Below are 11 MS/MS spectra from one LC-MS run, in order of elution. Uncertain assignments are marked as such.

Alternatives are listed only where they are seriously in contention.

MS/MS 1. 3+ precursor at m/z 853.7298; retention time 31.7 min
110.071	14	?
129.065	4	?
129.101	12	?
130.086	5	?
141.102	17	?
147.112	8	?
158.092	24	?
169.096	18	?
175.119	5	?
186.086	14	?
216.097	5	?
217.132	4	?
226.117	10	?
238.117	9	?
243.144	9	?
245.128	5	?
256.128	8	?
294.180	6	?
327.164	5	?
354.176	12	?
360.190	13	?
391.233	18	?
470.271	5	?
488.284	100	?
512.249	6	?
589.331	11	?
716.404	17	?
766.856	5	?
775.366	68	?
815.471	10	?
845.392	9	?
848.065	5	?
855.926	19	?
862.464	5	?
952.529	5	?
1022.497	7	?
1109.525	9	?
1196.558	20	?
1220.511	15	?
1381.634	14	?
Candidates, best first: none found

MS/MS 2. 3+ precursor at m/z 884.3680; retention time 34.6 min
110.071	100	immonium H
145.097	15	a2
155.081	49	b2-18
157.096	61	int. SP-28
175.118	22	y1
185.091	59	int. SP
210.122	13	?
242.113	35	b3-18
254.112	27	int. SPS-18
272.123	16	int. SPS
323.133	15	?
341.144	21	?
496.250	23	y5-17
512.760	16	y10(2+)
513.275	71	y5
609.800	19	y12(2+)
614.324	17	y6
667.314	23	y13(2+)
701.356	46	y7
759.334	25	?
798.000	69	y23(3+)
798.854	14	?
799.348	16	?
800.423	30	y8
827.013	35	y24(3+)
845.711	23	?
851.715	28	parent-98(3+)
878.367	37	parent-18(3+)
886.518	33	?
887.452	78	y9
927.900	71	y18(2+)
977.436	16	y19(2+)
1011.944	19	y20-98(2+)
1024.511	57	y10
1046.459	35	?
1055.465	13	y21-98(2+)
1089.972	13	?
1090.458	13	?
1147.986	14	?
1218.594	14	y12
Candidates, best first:
* ATSPSSS(ph)VSGDFDDGHHSVSTPGPSR - 80%
* ATSPSS(ph)SVSGDFDDGHHSVSTPGPSR - 10%
* ATS(ph)PSSSVSGDFDDGHHSVSTPGPSR - 5%
Protein's organism: Homo sapiens

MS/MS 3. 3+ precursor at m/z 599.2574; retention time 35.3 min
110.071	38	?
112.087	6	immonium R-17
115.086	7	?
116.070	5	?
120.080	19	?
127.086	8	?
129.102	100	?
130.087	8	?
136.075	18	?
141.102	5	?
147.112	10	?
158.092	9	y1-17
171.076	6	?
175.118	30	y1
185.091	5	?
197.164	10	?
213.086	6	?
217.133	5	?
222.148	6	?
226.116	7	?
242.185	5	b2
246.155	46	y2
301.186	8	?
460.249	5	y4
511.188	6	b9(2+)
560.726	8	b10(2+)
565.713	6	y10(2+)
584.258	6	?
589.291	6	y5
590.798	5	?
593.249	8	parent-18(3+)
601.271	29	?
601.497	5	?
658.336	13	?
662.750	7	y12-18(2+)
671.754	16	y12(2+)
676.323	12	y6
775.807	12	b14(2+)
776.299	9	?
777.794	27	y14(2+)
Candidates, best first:
* KIPDPDSDDVSEVDAR plus a calcium ion in place of two protons (+37.947 Da), site not determined - 90%
Protein's organism: Homo sapiens

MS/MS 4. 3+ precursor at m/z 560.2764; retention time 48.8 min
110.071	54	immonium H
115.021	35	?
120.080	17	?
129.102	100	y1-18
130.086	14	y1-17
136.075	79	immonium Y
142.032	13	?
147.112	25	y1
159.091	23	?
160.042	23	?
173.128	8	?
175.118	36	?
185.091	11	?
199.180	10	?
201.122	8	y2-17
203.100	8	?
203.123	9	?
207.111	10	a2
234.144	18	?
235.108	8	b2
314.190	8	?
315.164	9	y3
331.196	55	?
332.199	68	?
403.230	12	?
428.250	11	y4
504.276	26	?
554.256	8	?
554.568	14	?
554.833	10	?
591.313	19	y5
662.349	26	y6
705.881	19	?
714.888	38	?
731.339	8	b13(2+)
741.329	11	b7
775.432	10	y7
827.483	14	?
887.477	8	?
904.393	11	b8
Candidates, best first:
* AYHNSPAYLAYIN(-nh3)AK - 65%

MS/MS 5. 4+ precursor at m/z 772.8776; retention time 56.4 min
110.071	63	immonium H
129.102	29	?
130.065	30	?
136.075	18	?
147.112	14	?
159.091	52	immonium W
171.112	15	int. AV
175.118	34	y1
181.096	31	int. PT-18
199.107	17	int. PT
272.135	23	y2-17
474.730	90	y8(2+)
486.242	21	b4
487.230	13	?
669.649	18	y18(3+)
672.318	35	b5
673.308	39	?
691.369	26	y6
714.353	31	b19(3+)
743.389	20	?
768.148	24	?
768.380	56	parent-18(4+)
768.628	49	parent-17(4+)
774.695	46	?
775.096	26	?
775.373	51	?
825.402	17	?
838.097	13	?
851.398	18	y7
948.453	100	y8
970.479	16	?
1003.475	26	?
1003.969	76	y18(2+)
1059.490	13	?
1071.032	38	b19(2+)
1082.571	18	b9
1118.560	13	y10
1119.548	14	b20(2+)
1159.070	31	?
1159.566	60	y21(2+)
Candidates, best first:
* RNSQWVPTLPN(deam)SSHHLDAVPC(cam)STTINR - 40%
* RN(deam)SQWVPTLPNSSHHLDAVPC(cam)STTINR - 30%

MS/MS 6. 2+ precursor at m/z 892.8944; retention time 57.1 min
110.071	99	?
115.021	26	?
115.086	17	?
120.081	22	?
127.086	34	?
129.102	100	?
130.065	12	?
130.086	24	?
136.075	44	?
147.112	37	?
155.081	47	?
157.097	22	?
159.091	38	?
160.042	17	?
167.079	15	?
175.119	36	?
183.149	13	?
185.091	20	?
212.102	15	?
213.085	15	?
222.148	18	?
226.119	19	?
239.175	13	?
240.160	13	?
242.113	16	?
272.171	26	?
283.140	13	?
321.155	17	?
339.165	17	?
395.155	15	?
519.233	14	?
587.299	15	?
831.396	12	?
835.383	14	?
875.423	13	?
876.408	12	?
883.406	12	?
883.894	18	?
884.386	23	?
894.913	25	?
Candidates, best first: not identified

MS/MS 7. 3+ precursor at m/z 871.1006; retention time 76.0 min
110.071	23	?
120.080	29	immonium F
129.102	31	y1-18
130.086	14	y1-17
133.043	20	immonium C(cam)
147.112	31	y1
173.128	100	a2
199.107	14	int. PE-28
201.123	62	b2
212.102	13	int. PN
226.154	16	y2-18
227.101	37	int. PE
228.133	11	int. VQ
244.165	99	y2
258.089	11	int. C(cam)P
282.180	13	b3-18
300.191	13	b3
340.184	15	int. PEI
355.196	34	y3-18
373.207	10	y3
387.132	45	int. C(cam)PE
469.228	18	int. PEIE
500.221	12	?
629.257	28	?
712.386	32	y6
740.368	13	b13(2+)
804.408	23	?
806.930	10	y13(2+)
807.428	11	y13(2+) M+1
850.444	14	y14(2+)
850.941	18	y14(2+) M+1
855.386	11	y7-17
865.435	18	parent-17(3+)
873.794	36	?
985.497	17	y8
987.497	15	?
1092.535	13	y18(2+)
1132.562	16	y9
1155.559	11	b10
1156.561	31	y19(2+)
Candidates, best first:
* SLVQN(-nh3)NC(cam)LSRPNIFLC(cam)PEIEPK - 35%
* SLVQNN(-nh3)C(cam)LSRPNIFLC(cam)PEIEPK - 35%

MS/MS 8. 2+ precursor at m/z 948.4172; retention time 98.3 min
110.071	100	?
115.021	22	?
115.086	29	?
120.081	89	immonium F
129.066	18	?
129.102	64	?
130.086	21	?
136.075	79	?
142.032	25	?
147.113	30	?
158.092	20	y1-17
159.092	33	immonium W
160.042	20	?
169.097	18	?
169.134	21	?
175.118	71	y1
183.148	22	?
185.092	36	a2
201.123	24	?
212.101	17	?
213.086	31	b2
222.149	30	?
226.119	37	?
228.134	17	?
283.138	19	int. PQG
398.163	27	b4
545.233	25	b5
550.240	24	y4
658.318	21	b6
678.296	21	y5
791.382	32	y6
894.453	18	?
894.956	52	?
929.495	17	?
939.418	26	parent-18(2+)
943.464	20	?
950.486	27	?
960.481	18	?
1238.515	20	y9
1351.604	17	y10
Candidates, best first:
* DPQGFINDW(diox)LQSQC(cam)R - 85%
Theoretical neutral mass: 1894.8268 Da | Precursor mass error: -3.7 ppm | Protein's organism: Homo sapiens

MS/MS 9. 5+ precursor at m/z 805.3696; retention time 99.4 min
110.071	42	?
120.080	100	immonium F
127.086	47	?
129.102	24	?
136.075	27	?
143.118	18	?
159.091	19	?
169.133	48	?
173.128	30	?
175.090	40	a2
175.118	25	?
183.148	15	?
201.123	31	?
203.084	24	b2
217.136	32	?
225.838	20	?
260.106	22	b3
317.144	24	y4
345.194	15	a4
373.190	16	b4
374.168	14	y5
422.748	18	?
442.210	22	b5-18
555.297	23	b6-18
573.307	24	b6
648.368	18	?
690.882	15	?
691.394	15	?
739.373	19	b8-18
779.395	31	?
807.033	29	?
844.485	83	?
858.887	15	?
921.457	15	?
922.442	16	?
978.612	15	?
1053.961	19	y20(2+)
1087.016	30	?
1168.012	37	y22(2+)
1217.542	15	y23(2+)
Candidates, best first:
* AMGISIPSPVMENNFVDLTEDTEEPKKTDVAEC(cam)GPGGS selected as M+1 - 55%

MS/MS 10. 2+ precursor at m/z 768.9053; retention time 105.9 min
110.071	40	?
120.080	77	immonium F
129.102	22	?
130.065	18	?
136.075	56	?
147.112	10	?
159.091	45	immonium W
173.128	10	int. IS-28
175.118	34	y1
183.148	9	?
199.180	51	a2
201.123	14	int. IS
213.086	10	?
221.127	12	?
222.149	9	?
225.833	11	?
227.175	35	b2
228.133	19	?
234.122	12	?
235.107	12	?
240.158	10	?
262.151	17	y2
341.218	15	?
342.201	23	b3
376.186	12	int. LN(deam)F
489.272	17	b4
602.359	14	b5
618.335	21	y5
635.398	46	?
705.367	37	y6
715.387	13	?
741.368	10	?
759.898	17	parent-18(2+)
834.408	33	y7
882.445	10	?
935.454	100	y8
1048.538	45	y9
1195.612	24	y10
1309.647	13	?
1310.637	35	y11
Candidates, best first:
* ILN(deam)FLTESGWISR - 99%
Theoretical neutral mass: 1535.7984 Da | Precursor mass error: -1.5 ppm | Protein's organism: Homo sapiens

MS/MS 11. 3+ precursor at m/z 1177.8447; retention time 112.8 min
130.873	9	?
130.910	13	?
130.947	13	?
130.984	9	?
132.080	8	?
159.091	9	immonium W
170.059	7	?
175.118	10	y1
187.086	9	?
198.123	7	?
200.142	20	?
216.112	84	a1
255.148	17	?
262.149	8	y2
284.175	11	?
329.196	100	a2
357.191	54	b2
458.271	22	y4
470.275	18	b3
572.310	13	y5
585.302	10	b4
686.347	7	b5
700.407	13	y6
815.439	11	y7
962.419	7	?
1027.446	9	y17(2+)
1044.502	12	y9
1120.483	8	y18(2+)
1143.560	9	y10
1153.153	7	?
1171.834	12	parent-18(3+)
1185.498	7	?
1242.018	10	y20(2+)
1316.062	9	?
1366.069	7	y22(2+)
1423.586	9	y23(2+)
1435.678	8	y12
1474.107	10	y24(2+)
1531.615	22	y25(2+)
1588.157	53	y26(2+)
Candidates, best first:
* (cam)-WILDTDTFNEWMNEEDYEVNDDKNPVSR - 60%

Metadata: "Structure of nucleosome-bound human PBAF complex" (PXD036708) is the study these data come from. Species of origin: Homo sapiens. Structural study of the recombinant 13-subunit human PBAF chromatin remodeling complex bound to an in vitro acetylated nucleosome in the ADP-BeF3 state. Cross-linking mass spectrometry of the PBAF-nucleosome complex supported cryo-EM model building; the three runs are repeat injections of one cross-linked sample. The digesting enzyme was trypsin. Fragment spectra were generated by HCD and measured on Q Exactive.